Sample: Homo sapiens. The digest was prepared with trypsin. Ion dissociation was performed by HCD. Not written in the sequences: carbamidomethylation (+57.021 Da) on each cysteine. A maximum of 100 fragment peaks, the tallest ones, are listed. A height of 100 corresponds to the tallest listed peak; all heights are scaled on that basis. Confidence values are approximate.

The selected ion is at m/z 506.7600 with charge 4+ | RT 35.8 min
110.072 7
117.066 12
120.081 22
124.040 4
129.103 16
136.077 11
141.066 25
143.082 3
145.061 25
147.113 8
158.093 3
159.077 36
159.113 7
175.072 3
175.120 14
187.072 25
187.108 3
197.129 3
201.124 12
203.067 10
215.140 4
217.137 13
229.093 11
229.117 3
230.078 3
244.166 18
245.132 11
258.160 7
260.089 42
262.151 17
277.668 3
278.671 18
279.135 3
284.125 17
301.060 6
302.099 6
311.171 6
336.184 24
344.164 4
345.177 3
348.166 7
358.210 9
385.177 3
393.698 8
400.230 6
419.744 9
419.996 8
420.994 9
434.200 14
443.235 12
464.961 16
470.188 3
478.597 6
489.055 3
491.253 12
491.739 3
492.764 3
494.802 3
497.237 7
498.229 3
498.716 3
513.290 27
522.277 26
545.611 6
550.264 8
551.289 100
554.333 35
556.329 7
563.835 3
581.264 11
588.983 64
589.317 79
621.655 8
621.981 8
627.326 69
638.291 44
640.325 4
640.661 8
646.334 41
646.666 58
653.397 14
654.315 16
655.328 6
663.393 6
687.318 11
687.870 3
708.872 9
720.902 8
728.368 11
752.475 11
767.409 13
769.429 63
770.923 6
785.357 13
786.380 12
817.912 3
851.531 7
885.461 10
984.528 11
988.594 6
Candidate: SGDLSMNLLRHEDRPQR
P(correct): 0.99
Error: +4.5 ppm; Bonds covered: 10 of 16; Protein: SLIT-ROBO Rho GTPase-activating protein 3 (SRGAP3, O43295); Location: 195-211
Ions assigned: 175.120 = y1, 400.230 = y3, 556.329 = y4, 278.671 = y4(2+), 336.184 = y5(2+), 478.597 = y11(3+), 522.277 = y12(3+), 551.289 = y13(3+), 588.983 = y14(3+), 627.326 = y15(3+), 646.334 = y16(3+), 145.061 = b2, 260.089 = b3, 158.093 = y1-17, 817.912 = y13-17(2+), 117.066 = a2, 498.229 = int EDRP, 110.072 = imm. H, 589.317 = y14(3+) isotope, 646.666 = y16(3+) isotope